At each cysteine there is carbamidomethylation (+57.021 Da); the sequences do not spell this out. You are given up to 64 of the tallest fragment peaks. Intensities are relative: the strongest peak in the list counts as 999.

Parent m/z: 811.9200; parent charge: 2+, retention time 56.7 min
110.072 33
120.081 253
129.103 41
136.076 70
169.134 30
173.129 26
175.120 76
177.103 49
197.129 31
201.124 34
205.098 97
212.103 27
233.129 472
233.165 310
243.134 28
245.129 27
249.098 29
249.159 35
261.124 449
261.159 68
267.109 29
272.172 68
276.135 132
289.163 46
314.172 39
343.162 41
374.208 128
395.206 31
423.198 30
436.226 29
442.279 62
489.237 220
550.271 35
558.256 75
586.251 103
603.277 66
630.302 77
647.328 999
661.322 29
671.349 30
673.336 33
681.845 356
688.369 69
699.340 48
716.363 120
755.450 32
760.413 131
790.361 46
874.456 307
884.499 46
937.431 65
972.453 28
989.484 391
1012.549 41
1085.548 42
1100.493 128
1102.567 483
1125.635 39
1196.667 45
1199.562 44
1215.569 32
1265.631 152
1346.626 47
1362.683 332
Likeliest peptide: FIPYLDNLPNFNR [0.99]
Modified residues: none; Elemental formula: C77H111N19O20; Calculated mass: 1621.8253 Da; Measured neutral mass: 1621.825 Da
Annotation:
175.12	y1
289.16	y2
550.27	y4
647.33	y5
760.41	y6
874.46	y7
989.48	y8
1102.57	y9
1265.63	y10
1362.68	y11
681.85	y11 2+
261.16	b2
630.30	y5-NH3
972.45	y8-NH3
1085.55	y9-NH3
673.34	y11-NH3 2+
233.17	a2
212.10	internal PN
233.13	internal PY-CO
261.12	internal PY
343.16	internal LDN
374.21	internal IPY
489.24	internal PYLD
603.28	internal PYLDN
716.36	internal PYLDNL
120.08	F immonium
136.08	Y immonium
Probably mixed in: GFAFVYFENVDDAK [z=2] - b2 205.10, b3 276.14, y7 790.36, y8 937.43, y9 1100.49, y10 1199.56, y11 1346.63

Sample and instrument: Taxonomy: Homo sapiens. The fragments were produced by HCD.